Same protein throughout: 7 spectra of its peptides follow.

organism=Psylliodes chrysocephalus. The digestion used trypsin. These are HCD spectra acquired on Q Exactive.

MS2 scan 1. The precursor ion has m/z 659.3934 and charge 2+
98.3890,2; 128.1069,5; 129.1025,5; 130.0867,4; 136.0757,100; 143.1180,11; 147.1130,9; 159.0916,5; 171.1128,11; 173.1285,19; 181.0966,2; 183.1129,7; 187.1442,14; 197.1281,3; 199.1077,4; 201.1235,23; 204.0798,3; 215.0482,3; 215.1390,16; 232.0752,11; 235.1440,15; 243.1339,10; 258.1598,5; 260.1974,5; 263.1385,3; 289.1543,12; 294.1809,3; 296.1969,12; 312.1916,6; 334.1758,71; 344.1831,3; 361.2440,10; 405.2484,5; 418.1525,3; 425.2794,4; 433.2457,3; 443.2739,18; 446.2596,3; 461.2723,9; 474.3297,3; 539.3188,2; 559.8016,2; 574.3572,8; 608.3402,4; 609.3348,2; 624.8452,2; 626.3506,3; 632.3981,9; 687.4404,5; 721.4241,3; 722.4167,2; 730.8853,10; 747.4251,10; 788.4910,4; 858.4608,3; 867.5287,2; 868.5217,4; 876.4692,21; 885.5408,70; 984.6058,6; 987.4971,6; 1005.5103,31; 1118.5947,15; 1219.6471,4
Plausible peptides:
1. GLYVPTIINSIK	99%
Assigned peaks: y1-H2O (129.1025), y1-NH3 (130.0867), immonium Y (136.0757), a2 (143.1180), y1 (147.1130), b2 (171.1128), internal-PT-H2O (181.0966), internal-TI-CO (187.1442), internal-VP (197.1281), internal-PT (199.1077), internal-TI (215.1390), internal-YV-CO (235.1440), y2 (260.1974), internal-YV (263.1385), internal-PTI-H2O (294.1809), internal-PTI (312.1916), b3 (334.1758), a4 (405.2484), internal-PTII (425.2794), b4 (433.2457), y8++ (443.2739), y4 (461.2723), internal-PTIIN (539.3188), y5 (574.3572), internal-PTIINS (626.3506), y6 (687.4404), y7 (788.4910), y8-H2O (867.5287), y8-NH3 (868.5217), y8 (885.5408), y9 (984.6058)
Probable second peptide in the scan: VTIEEDGTITIK [z=2] - b2 (201.1235), y3 (361.2440), y4 (474.3297), y6 (632.3981), y7 (747.4251), y8 (876.4692), y9 (1005.5103), y10 (1118.5947), y11 (1219.6471)

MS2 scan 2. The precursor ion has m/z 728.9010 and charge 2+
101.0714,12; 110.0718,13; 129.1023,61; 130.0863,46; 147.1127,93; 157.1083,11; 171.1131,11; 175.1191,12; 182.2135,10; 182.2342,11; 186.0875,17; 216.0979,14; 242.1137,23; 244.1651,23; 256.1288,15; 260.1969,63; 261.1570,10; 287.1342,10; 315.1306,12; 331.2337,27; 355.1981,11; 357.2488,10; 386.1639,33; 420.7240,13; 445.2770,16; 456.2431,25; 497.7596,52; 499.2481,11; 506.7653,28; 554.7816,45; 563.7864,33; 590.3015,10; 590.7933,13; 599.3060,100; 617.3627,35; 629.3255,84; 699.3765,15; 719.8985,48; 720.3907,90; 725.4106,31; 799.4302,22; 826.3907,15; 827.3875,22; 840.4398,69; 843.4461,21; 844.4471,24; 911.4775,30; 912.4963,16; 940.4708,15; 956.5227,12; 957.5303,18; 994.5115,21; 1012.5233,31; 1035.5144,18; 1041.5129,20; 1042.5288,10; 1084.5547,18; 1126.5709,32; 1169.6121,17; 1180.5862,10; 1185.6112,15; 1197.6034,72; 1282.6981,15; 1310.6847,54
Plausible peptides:
1. RPQMLVDATNALK	99%
Assigned peaks: immonium Q (101.0714), y1-H2O (129.1023), y1-NH3 (130.0863), y1 (147.1127), internal-NA (186.0875), internal-TN (216.0979), y2 (260.1969), internal-ATN (287.1342), y3 (331.2337), b7++ (420.7240), y4 (445.2770), b8++ (456.2431), b9-H2O++ (497.7596), b9++ (506.7653), b10-H2O++ (554.7816), b10++ (563.7864), b11-H2O++ (590.3015), b11-NH3++ (590.7933), b11++ (599.3060), y6 (617.3627), prec-H2O++ (719.8985), prec-NH3++ (720.3907), b6 (725.4106), b7 (840.4398), b8 (911.4775), b9-H2O (994.5115), b9 (1012.5233), b10 (1126.5709), a11 (1169.6121), b11-NH3 (1180.5862), b11 (1197.6034), a12 (1282.6981), b12 (1310.6847)

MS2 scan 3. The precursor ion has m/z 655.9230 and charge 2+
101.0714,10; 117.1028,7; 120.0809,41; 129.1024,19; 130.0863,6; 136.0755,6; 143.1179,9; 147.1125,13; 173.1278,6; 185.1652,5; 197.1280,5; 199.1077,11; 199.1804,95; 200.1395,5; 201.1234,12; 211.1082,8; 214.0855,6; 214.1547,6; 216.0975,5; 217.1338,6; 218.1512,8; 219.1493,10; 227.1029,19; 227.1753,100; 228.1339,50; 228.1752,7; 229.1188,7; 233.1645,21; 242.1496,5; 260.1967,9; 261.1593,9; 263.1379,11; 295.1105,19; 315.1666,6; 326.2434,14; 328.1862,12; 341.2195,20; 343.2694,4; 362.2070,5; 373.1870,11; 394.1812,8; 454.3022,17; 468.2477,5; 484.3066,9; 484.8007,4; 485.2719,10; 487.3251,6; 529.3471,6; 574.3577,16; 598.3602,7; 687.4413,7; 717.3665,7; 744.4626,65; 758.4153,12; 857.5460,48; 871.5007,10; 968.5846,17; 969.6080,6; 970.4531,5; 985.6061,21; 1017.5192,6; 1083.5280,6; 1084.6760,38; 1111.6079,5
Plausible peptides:
1. IIVQIGISNILK	99%
Assigned peaks: immonium Q (101.0714), y1-H2O (129.1024), y1-NH3 (130.0863), y1 (147.1125), internal-IS-CO (173.1278), a2 (199.1804), internal-VQ-CO (200.1395), internal-IS (201.1234), internal-QI-CO (214.1547), b2 (227.1753), internal-VQ (228.1339), internal-QI (242.1496), y2 (260.1967), internal-ISN (315.1666), b3 (326.2434), internal-IVQ (341.2195), b4 (454.3022), y9-H2O++ (484.3066), y4 (487.3251), y5 (574.3577), y6 (687.4413), y7 (744.4626), y8 (857.5460), y9-NH3 (968.5846), y9 (985.6061), y10 (1084.6760)

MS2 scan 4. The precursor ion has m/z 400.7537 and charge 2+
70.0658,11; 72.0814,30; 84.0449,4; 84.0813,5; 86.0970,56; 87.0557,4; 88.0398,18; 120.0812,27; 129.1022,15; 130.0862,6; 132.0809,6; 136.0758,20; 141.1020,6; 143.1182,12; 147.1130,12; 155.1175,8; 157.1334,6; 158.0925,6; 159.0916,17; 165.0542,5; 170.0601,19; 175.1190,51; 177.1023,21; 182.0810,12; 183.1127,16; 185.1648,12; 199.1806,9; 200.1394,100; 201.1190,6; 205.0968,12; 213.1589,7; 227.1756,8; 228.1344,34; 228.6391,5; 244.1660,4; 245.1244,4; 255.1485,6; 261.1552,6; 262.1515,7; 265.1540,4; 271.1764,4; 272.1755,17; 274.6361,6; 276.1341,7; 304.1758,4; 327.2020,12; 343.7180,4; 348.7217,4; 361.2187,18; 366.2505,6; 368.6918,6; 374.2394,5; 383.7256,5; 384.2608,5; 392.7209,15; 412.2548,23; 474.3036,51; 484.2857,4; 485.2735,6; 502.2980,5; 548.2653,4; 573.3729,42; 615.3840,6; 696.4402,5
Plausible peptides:
1. NLVLVSR	98%
Assigned peaks: immonium V (72.0814), immonium L/I (86.0970), a1 (87.0557), y1-NH3 (158.0925), y1 (175.1190), internal-LV-CO (185.1648), a2 (200.1394), internal-LV (213.1589), b2 (228.1344), y2-NH3 (245.1244), y2 (262.1515), b3 (327.2020), y3 (361.2187), y4 (474.3036), y5 (573.3729)

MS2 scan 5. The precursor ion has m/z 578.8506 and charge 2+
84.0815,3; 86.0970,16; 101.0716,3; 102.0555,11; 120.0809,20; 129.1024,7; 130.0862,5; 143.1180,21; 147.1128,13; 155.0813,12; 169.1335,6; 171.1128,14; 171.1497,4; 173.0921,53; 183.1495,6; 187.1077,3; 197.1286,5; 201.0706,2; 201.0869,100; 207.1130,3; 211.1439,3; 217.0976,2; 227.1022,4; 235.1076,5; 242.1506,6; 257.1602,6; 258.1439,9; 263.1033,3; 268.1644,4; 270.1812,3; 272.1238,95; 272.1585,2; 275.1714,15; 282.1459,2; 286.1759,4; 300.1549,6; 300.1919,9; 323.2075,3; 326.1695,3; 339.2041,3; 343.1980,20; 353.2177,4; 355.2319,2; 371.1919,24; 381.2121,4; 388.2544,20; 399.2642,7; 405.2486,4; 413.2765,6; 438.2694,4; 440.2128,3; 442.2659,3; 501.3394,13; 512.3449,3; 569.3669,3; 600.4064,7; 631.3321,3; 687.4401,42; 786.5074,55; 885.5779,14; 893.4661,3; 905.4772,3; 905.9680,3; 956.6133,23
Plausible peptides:
1. AEAVVSVILQK	99%
Assigned peaks: immonium K-NH3 (84.0815), immonium L/I (86.0970), immonium Q (101.0716), immonium E (102.0555), y1-H2O (129.1024), y1-NH3 (130.0862), internal-AV-CO (143.1180), y1 (147.1128), internal-AV (171.1128), a2 (173.0921), internal-VS (187.1077), b2 (201.0869), internal-LQ (242.1506), y2-H2O (257.1602), y2-NH3 (258.1439), internal-VVS-H2O (268.1644), internal-AVV (270.1812), b3 (272.1238), y2 (275.1714), internal-EAV-H2O (282.1459), internal-VVS (286.1759), internal-EAV (300.1549), internal-SVI (300.1919), a4 (343.1980), internal-ILQ (355.2319), b4 (371.1919), y3 (388.2544), internal-SVIL (413.2765), y4 (501.3394), y5 (600.4064), y6 (687.4401), y7 (786.5074), y8 (885.5779), y9 (956.6133)

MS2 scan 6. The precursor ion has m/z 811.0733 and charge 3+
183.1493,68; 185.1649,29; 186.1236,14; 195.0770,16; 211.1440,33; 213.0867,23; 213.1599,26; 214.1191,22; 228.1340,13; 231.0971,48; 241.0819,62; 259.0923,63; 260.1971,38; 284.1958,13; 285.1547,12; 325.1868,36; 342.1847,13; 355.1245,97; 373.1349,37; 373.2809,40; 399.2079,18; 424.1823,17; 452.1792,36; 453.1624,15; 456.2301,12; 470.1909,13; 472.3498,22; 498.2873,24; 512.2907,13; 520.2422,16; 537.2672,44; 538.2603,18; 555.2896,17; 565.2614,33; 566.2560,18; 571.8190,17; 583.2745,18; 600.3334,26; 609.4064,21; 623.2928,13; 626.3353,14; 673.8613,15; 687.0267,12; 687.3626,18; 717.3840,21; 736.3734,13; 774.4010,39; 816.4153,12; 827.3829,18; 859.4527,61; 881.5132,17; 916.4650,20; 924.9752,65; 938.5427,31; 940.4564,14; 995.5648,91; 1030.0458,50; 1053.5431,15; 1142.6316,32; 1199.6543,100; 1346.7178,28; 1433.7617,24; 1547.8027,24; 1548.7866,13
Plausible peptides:
1. EENPIMGINSFGFGGSNAHVIIK	99%
Assigned peaks: internal-PI-CO (183.1493), internal-VI-CO (185.1649), internal-PI (211.1440), internal-VI (213.1599), internal-IN (228.1340), a2 (231.0971), b2-H2O (241.0819), b2 (259.0923), y2 (260.1971), internal-GIN (285.1547), internal-NPI (325.1868), internal-PIM (342.1847), b3-H2O (355.1245), b3 (373.1349), y3 (373.2809), internal-PIMG (399.2079), b4-H2O (452.1792), b4-NH3 (453.1624), internal-NPIM (456.2301), b4 (470.1909), y4 (472.3498), y10++ (498.2873), internal-PIMGI (512.2907), b5-H2O (565.2614), y11++ (571.8190), b5 (583.2745), y12++ (600.3334), y5 (609.4064), internal-PIMGIN (626.3353), y13++ (673.8613), y14++ (717.3840), y15++ (774.4010), y17++ (859.4527), y8 (881.5132), y18-NH3++ (916.4650), y18++ (924.9752), y9 (938.5427), y10 (995.5648), y20++ (1030.0458), y11 (1142.6316), y12 (1199.6543), y13 (1346.7178), y14 (1433.7617), y15 (1547.8027)

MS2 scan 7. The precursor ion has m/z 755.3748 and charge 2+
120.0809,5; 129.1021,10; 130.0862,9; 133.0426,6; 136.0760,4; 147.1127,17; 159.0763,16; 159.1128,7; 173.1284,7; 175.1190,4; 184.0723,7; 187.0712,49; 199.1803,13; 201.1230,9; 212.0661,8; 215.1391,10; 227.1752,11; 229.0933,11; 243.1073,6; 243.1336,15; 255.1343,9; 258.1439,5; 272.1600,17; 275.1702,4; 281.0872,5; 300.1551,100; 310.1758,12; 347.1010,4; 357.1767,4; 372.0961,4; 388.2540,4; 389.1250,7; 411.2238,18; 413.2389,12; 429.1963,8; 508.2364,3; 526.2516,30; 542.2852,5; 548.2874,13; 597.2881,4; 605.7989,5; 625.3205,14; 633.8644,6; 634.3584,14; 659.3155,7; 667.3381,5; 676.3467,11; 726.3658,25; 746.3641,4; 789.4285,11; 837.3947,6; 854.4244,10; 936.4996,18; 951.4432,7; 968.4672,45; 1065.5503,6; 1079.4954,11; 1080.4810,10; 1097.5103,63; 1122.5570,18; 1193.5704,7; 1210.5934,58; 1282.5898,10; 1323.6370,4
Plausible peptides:
1. DAILENQTVDTYK	99%
Assigned peaks: y1-H2O (129.1021), y1-NH3 (130.0862), immonium Y (136.0760), y1 (147.1127), a2 (159.0763), internal-TV-CO (173.1284), b2 (187.0712), internal-IL-CO (199.1803), internal-TV (201.1230), internal-LE-CO (215.1391), internal-IL (227.1752), internal-NQ (243.1073), internal-LE (243.1336), a3 (272.1600), b3 (300.1551), y2 (310.1758), internal-LEN (357.1767), y3 (411.2238), b4 (413.2389), y4-H2O (508.2364), y4 (526.2516), b5 (542.2852), y10-NH3++ (597.2881), y10++ (605.7989), y5 (625.3205), y6 (726.3658), prec-H2O++ (746.3641), y7-NH3 (837.3947), y7 (854.4244), y8-NH3 (951.4432), y8 (968.4672), y9-H2O (1079.4954), y9-NH3 (1080.4810), y9 (1097.5103), y10-NH3 (1193.5704), y10 (1210.5934)
Probable second peptide in the scan: NNC(cam)GEFLQC(cam)LQK [z=2] - b2 (229.0933), y2 (275.1702), y3 (388.2540), b3 (389.1250), y4 (548.2874), y5 (676.3467), y6 (789.4285), y7 (936.4996), y9 (1122.5570), y10 (1282.5898)

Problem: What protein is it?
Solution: Uncharacterized protein (PSYICH_LOCUS4384, A0A9P0CR35).